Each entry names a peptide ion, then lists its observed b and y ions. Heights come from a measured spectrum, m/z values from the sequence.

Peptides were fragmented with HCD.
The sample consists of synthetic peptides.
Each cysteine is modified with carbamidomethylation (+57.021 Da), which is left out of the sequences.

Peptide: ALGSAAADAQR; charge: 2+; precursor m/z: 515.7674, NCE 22
(175.12 5) "y1"
(185.13 45) "b2"
(242.15 11) "b3"
(303.18 3) "y2"
(329.18 14) "b4"
(351.68 3) "y7++"
(374.21 7) "y3"
(395.20 3) "y8++"
(400.22 15) "b5"
(423.71 17) "y9++"
(471.26 14) "b6"
(480.25 11) "y10++"
(489.24 20) "y4"
(542.29 7) "b7"
(560.28 40) "y5"
(631.32 61) "y6"
(657.32 4) "b8"
(702.35 35) "y7"
(789.38 14) "y8"
(846.41 100) "y9"
(856.42 1) "b10"

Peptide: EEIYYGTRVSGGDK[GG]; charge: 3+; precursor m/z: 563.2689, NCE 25
(259.09 26) "b2"
(261.16 23) "y1"
(372.18 8) "b3"
(376.18 7) "y2"
(416.72 3) "y7++"
(433.20 5) "y3"
(467.24 26) "y8++"
(490.23 10) "y4"
(495.75 71) "y9++"
(577.28 100) "y10++"
(658.82 88) "y11++"
(676.33 5) "y6"
(715.36 31) "y12++"
(779.88 3) "y13++"
(856.37 3) "b7"
(933.47 3) "y8"
(990.50 13) "y9"
(1153.56 4) "y10"

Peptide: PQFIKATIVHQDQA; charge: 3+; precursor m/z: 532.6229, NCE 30
(218.11 8) "y2"
(226.12 92) "b2"
(343.21 24) "b6++"
(373.19 56) "b3"
(393.73 16) "b7++"
(486.27 36) "b4"
(568.33 32) "b10++"
(598.26 16) "y5"
(614.37 16) "b5"
(632.36 28) "b11++"
(685.40 8) "b6"
(685.88 24) "y12++"
(689.88 100) "b12++"
(697.33 20) "y6"
(749.90 20) "y13++"
(753.91 28) "b13++"
(810.41 12) "y7"
(911.46 12) "y8"
(982.50 12) "y9"
(998.60 8) "b9"

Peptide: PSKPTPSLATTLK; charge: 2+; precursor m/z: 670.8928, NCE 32
(147.11 7) "y1"
(185.09 13) "b2"
(260.20 4) "y2"
(313.19 26) "b3"
(361.24 3) "y3"
(410.24 2) "b4"
(415.75 4) "y8++"
(462.29 5) "y4"
(511.29 3) "b5"
(514.80 5) "y10++"
(533.33 5) "y5"
(578.85 22) "y11++"
(622.37 3) "y12++"
(646.41 2) "y6"
(830.50 29) "y8"
(879.49 2) "b9"
(931.55 8) "y9"
(1028.60 100) "y10"
(1081.59 2) "b11"
(1156.69 2) "y11"
(1194.67 2) "b12"
(1243.73 3) "y12"

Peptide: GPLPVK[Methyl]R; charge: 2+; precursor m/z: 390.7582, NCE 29
(155.08 53) "b2"
(175.12 13) "y1"
(257.18 31) "y4++"
(268.17 6) "b3"
(313.72 2) "y5++"
(317.23 2) "y2"
(362.25 6) "y6++"
(416.30 5) "y3"
(513.35 100) "y4"
(626.43 21) "y5"

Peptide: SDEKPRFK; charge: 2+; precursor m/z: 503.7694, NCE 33
(147.11 7) "y1"
(203.07 16) "b2"
(294.18 2) "y2"
(332.11 3) "b3"
(338.22 5) "y5++"
(357.18 1) "b6++"
(402.74 15) "y6++"
(430.72 2) "b7++"
(450.28 3) "y3"
(460.25 7) "y7++"
(547.34 100) "y4"
(675.43 18) "y5"
(713.36 1) "b6"
(804.47 15) "y6"
(860.43 2) "b7"
(919.50 2) "y7"

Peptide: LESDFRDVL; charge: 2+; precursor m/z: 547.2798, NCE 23
(132.10 7) "y1"
(243.13 51) "b2"
(330.17 4) "b3"
(426.22 2) "y7++"
(432.20 3) "b7++"
(445.19 2) "b4"
(481.73 12) "b8++"
(490.74 2) "y8++"
(502.30 2) "y4"
(649.37 13) "y5"
(748.36 1) "b6"
(764.39 8) "y6"
(851.43 100) "y7"
(863.39 5) "b7"
(962.46 13) "b8"
(980.47 16) "y8"

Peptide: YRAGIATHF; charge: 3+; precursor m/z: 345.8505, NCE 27
(166.09 3) "y1"
(224.62 2) "b4++"
(238.12 4) "y4++"
(303.15 48) "y2"
(320.17 9) "b2"
(391.21 5) "b3"
(404.19 20) "y3"
(436.74 3) "y8++"
(448.23 100) "b4"
(475.23 43) "y4"
(561.31 14) "b5"
(588.31 2) "y5"

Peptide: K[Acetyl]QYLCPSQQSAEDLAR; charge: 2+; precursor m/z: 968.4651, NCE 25
(175.12 4) "y1"
(246.16 4) "y2"
(299.17 34) "b2"
(359.24 4) "y3"
(462.23 35) "b3"
(474.27 5) "y4"
(575.32 23) "b4"
(603.31 3) "y5"
(674.35 4) "y6"
(681.31 6) "y12++"
(735.35 29) "b5"
(761.38 10) "y7"
(819.38 8) "y14++"
(883.41 3) "y15++"
(889.44 8) "y8"
(1017.50 4) "y9"
(1047.49 3) "b8"
(1104.53 3) "y10"
(1175.55 3) "b9"
(1201.58 100) "y11"
(1262.58 1) "b10"
(1361.61 49) "y12"
(1462.66 1) "b12"
(1474.70 20) "y13"
(1577.69 1) "b13"
(1637.76 22) "y14"